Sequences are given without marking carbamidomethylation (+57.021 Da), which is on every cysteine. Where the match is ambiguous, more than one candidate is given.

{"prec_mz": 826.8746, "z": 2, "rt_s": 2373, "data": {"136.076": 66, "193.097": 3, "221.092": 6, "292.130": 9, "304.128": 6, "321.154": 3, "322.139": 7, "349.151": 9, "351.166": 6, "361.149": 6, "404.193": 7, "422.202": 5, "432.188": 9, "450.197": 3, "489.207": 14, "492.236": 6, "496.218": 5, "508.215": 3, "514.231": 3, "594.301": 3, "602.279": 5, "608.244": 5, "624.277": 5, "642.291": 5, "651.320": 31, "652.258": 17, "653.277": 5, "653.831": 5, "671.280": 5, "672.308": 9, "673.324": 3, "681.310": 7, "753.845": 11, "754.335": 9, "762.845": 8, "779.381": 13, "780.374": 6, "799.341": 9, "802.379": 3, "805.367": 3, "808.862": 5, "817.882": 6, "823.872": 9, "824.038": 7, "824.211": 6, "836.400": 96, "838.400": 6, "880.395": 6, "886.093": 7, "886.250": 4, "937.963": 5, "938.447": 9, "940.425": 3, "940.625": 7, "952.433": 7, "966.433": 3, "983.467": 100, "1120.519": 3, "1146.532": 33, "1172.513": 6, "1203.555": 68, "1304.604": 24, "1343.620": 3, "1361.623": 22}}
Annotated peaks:
* 594.301 = y6
* 651.320 = y7 +G
* 779.381 = y8 +Q
* 836.400 = y9 +G
* 983.467 = y10 +F
* 492.236 = y10²⁺
* 1146.532 = y11 +Y
* 1203.555 = y12 +G
* 602.279 = y12²⁺
* 1304.604 = y13 +T
* 1361.623 = y14 +G
* 681.310 = y14²⁺
* 762.845 = y15²⁺ +Y
* 292.130 = b3 +GAY
* 349.151 = b4 +G
* 450.197 = b5 +T
* 221.092 = y2-H2O
* 966.433 = y10-NH3
* 1343.620 = y14-H2O
* 672.308 = y14-H2O²⁺
* 753.845 = y15-H2O²⁺
* 754.335 = y15-NH3²⁺
* 432.188 = b5-H2O
* 489.207 = b6-H2O
* 799.341 = b8-H2O
* 642.291 = b13-NH3²⁺
* 321.154 = a4
* 422.202 = a5
* 304.128 = int. YGT-H2O
* 322.139 = int. YGT
* 496.218 = int. YFGQ
* 136.076 = Imm-Y
Assignment: GAYGTGYFGQGR(me2)GGGGY - probable
Modified residues: dimethylation on R12 | Theoretical neutral mass: 1651.7379 Da | Share of listed intensity explained: 77% | Bond coverage: 10 of 16 | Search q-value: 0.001 | Source protein: ATP-dependent RNA helicase A (DHX9, Q08211)

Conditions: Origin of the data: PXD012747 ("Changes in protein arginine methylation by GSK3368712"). Taxonomy: Homo sapiens. The sample was digested using trypsin. Fragmentation | HCD.